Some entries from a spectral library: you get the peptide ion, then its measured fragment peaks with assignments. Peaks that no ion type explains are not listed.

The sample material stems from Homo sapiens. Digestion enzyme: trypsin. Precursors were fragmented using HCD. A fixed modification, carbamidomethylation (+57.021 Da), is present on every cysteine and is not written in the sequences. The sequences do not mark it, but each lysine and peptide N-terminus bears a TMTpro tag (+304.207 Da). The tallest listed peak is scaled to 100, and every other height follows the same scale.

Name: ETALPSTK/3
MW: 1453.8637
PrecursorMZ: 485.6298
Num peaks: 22
157.097 16 int. PS-CO
167.081 6 int. PS-H2O
185.092 12 int. PS
267.683 5 y2-H2O++
305.215 5 tag ion
368.731 10 y4++
406.262 3 a1+
434.258 16 b1+
451.321 25 y1+
507.312 3 a2+
517.295 12 b2-H2O+
535.305 46 b2+
552.368 31 y2+
578.347 22 a3+
588.331 11 b3-H2O+
606.342 100 b3+
621.390 4 y3-H2O+
639.400 48 y3+
691.430 12 a4+
718.441 3 y4-H2O+
719.427 28 b4+
736.452 24 y4+
Confidence: 0.99

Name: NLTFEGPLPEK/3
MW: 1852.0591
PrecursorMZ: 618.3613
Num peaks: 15
120.081 100 imm. F
305.215 40 tag ion
339.213 32 y3++
419.260 31 b1+
451.321 92 y1+
504.351 10 a2+
532.342 31 b2+
562.353 14 y2-H2O+
580.365 33 y2+
615.379 29 b3-H2O+
633.391 50 b3+
677.417 100 y3+
780.460 18 b4+
909.502 21 b5+
966.523 62 b6+
Confidence: 0.99